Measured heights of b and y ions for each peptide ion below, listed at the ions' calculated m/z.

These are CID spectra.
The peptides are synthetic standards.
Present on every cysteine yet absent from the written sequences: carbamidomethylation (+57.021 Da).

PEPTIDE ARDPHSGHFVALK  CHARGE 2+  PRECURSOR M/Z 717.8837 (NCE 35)
#1 228.146|2 "b2"
#2 260.197|3 "y2"
#3 331.234|7 "y3"
#4 332.662|1 "b6++"
#5 343.172|34 "b3"
#6 361.172|1 "b7++"
#7 386.229|1 "y7++"
#8 429.702|4 "b8++"
#9 429.745|4 "y8++"
#10 430.302|5 "y4"
#11 440.225|1 "b4"
#12 498.275|3 "y9++"
#13 503.236|19 "b9++"
#14 552.770|33 "b10++"
#15 577.284|15 "b5"
#16 577.371|15 "y5"
#17 588.289|100 "b11++"
#18 604.315|22 "y11++"
#19 644.831|80 "b12++"
#20 664.316|9 "b6"
#21 682.365|9 "y12++"
#22 721.338|1 "b7"
#23 771.451|4 "y7"
#24 858.397|18 "b8"
#25 858.483|18 "y8"
#26 995.542|1 "y9"
#27 1005.465|6 "b9"
#28 1092.595|50 "y10"
#29 1104.533|14 "b10"
#30 1175.570|8 "b11"
#31 1207.622|3 "y11"
#32 1288.655|6 "b12"

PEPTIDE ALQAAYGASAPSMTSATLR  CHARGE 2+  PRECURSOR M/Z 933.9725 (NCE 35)
#1 288.203|1 "y2"
#2 313.187|1 "b3"
#3 384.224|1 "b4"
#4 389.251|3 "y3"
#5 455.261|4 "b5"
#6 460.288|1 "y4"
#7 482.250|1 "y9++"
#8 517.769|1 "y10++"
#9 547.320|5 "y5"
#10 561.285|1 "y11++"
#11 618.325|10 "b6"
#12 625.314|1 "y13++"
#13 648.367|5 "y6"
#14 675.346|4 "b7"
#15 706.846|1 "y14++"
#16 742.364|1 "y15++"
#17 746.383|18 "b8"
#18 779.408|2 "y7"
#19 833.415|16 "b9"
#20 841.912|3 "y17++"
#21 866.440|2 "y8"
#22 898.454|4 "y18++"
#23 904.452|17 "b10"
#24 963.493|100 "y9"
#25 1001.505|1 "b11"
#26 1034.530|33 "y10"
#27 1088.537|1 "b12"
#28 1121.562|26 "y11"
#29 1192.599|8 "y12"
#30 1219.578|3 "b13"
#31 1249.620|23 "y13"
#32 1320.625|2 "b14"
#33 1407.657|1 "b15"
#34 1412.684|9 "y14"
#35 1478.694|1 "b16"
#36 1483.721|3 "y15"
#37 1554.758|1 "y16"
#38 1579.742|1 "b17"
#39 1682.817|1 "y17"
#40 1692.826|1 "b18"
#41 1795.901|1 "y18"

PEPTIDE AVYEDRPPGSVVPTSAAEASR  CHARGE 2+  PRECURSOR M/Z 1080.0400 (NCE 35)
#1 333.188|4 "y3"
#2 334.176|1 "b3"
#3 462.231|1 "y4"
#4 463.219|1 "b4"
#5 533.268|1 "y5"
#6 536.757|1 "b10++"
#7 544.291|1 "y11++"
#8 578.246|1 "b5"
#9 586.291|1 "b11++"
#10 587.807|1 "y12++"
#11 604.305|2 "y6"
#12 616.318|1 "y13++"
#13 684.351|1 "b13++"
#14 691.337|2 "y7"
#15 713.370|11 "y15++"
#16 734.347|22 "b6"
#17 778.391|1 "b15++"
#18 791.421|100 "y16++"
#19 792.385|7 "y8"
#20 813.910|1 "b16++"
#21 831.400|2 "b7"
#22 848.934|24 "y17++"
#23 849.428|24 "b17++"
#24 889.437|22 "y9"
#25 913.456|2 "y18++"
#26 913.950|2 "b18++"
#27 928.452|1 "b8"
#28 949.468|1 "b19++"
#29 985.474|2 "b9"
#30 988.506|8 "y10"
#31 992.984|1 "b20++"
#32 994.987|2 "y19++"
#33 1044.521|3 "y20++"
#34 1072.506|2 "b10"
#35 1087.574|2 "y11"
#36 1171.574|6 "b11"
#37 1174.606|3 "y12"
#38 1231.628|10 "y13"
#39 1270.643|21 "b12"
#40 1328.680|6 "y14"
#41 1367.695|1 "b13"
#42 1425.733|52 "y15"
#43 1468.743|1 "b14"
#44 1555.775|1 "b15"
#45 1581.834|1 "y16"
#46 1626.812|2 "b16"
#47 1697.849|2 "b17"
#48 1826.892|9 "b18"
#49 1897.929|1 "b19"
#50 1984.961|3 "b20"

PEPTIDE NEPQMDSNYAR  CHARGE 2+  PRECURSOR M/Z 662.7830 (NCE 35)
#1 244.093|3 "b2"
#2 246.156|1 "y2"
#3 305.651|1 "y5++"
#4 341.146|1 "b3"
#5 363.164|1 "y6++"
#6 409.219|1 "y3"
#7 428.685|1 "y7++"
#8 469.204|1 "b4"
#9 492.714|1 "y8++"
#10 523.262|1 "y4"
#11 541.240|100 "y9++"
#12 600.245|2 "b5"
#13 605.761|2 "y10++"
#14 610.294|4 "y5"
#15 715.272|1 "b6"
#16 725.321|4 "y6"
#17 802.304|1 "b7"
#18 856.362|4 "y7"
#19 916.346|1 "b8"
#20 984.420|1 "y8"
#21 1079.410|1 "b9"
#22 1081.473|21 "y9"
#23 1150.447|1 "b10"
#24 1210.516|1 "y10"

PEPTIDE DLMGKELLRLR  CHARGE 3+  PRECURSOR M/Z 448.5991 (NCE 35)
#1 144.605|1 "y2++"
#2 175.119|2 "y1"
#3 222.656|1 "y3++"
#4 229.118|6 "b2"
#5 273.141|1 "b5++"
#6 279.198|1 "y4++"
#7 288.203|1 "y2"
#8 335.740|7 "y5++"
#9 337.663|1 "b6++"
#10 360.159|1 "b3"
#11 394.205|1 "b7++"
#12 400.261|4 "y6++"
#13 417.180|1 "b4"
#14 464.309|2 "y7++"
#15 492.819|62 "y8++"
#16 528.797|1 "b9++"
#17 545.275|1 "b5"
#18 557.388|1 "y4"
#19 558.340|100 "y9++"
#20 585.339|1 "b10++"
#21 614.882|1 "y10++"
#22 670.472|1 "y5"
#23 674.318|1 "b6"
#24 787.402|1 "b7"
#25 799.515|1 "y6"
#26 900.486|1 "b8"
#27 927.610|1 "y7"
#28 984.631|1 "y8"
#29 1115.672|1 "y9"

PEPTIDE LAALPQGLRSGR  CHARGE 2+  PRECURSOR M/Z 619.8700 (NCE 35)
#1 175.119|1 "y1"
#2 185.128|14 "b2"
#3 232.140|3 "y2"
#4 256.166|43 "b3"
#5 319.172|9 "y3"
#6 323.193|2 "y6++"
#7 369.250|5 "b4"
#8 387.222|2 "y7++"
#9 435.749|57 "y8++"
#10 466.302|1 "b5"
#11 475.274|4 "y4"
#12 492.291|22 "y9++"
#13 504.303|5 "b10++"
#14 527.809|36 "y10++"
#15 532.814|4 "b11++"
#16 563.328|20 "y11++"
#17 588.358|100 "y5"
#18 594.361|4 "b6"
#19 645.379|9 "y6"
#20 764.466|3 "b8"
#21 773.438|6 "y7"
#22 870.490|68 "y8"
#23 920.568|8 "b9"
#24 983.574|3 "y9"
#25 1007.600|1 "b10"
#26 1054.612|2 "y10"
#27 1064.621|12 "b11"

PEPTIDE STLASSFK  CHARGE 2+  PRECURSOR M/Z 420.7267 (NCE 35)
#1 147.113|1 "y1"
#2 189.087|31 "b2"
#3 270.145|1 "y5++"
#4 294.181|1 "y2"
#5 302.171|5 "b3"
#6 326.687|11 "y6++"
#7 373.208|9 "b4"
#8 377.211|3 "y7++"
#9 381.213|3 "y3"
#10 460.240|1 "b5"
#11 468.245|18 "y4"
#12 539.282|47 "y5"
#13 547.272|1 "b6"
#14 652.366|100 "y6"
#15 694.341|1 "b7"
#16 753.414|1 "y7"

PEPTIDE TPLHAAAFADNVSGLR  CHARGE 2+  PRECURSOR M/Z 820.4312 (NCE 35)
#1 288.203|2 "y2"
#2 312.192|4 "b3"
#3 345.224|5 "y3"
#4 405.219|2 "b8++"
#5 416.220|1 "y8++"
#6 432.257|12 "y4"
#7 449.251|18 "b4"
#8 498.251|3 "b10++"
#9 520.288|25 "b5"
#10 525.272|2 "y10++"
#11 531.325|4 "y5"
#12 555.272|1 "b11++"
#13 560.791|2 "y11++"
#14 591.325|22 "b6"
#15 596.309|3 "y12++"
#16 645.368|53 "y6"
#17 648.323|1 "b13++"
#18 662.362|38 "b7"
#19 664.839|90 "y13++"
#20 721.381|28 "y14++"
#21 733.375|2 "b15++"
#22 760.395|24 "y7"
#23 769.907|19 "y15++"
#24 809.430|21 "b8"
#25 831.432|39 "y8"
#26 880.468|15 "b9"
#27 978.500|78 "y9"
#28 995.495|20 "b10"
#29 1049.537|66 "y10"
#30 1109.537|4 "b11"
#31 1120.575|100 "y11"
#32 1191.612|87 "y12"
#33 1208.606|9 "b12"
#34 1295.638|9 "b13"
#35 1328.671|18 "y13"
#36 1352.659|1 "b14"
#37 1441.755|3 "y14"
#38 1465.743|7 "b15"

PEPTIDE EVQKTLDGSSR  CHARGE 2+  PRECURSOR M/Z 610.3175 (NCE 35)
#1 175.119|1 "y1"
#2 229.118|2 "b2"
#3 262.151|3 "y2"
#4 349.183|2 "y3"
#5 357.177|9 "b3"
#6 368.185|1 "y7++"
#7 406.204|100 "y4"
#8 432.233|9 "y8++"
#9 436.230|1 "b8++"
#10 485.272|6 "b4"
#11 496.262|18 "y9++"
#12 521.231|23 "y5"
#13 523.262|1 "b10++"
#14 545.796|22 "y10++"
#15 586.320|11 "b5"
#16 634.315|41 "y6"
#17 699.404|3 "b6"
#18 735.363|92 "y7"
#19 814.430|44 "b7"
#20 863.458|40 "y8"
#21 871.452|1 "b8"
#22 958.484|1 "b9"
#23 991.517|10 "y9"
#24 1045.516|2 "b10"
#25 1090.585|1 "y10"

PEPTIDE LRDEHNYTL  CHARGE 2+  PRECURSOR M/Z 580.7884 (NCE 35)
#1 233.150|7 "y2"
#2 270.192|2 "b2"
#3 324.161|1 "y5++"
#4 326.164|4 "b5++"
#5 383.186|62 "b6++"
#6 385.219|8 "b3"
#7 396.213|2 "y3"
#8 446.196|1 "y7++"
#9 464.717|100 "b7++"
#10 510.256|2 "y4"
#11 514.262|6 "b4"
#12 515.241|76 "b8++"
#13 524.246|9 "y8++"
#14 647.315|2 "y5"
#15 651.321|25 "b5"
#16 765.364|17 "b6"
#17 776.357|2 "y6"
#18 891.384|2 "y7"
#19 928.427|14 "b7"
#20 1029.475|1 "b8"
#21 1047.485|1 "y8"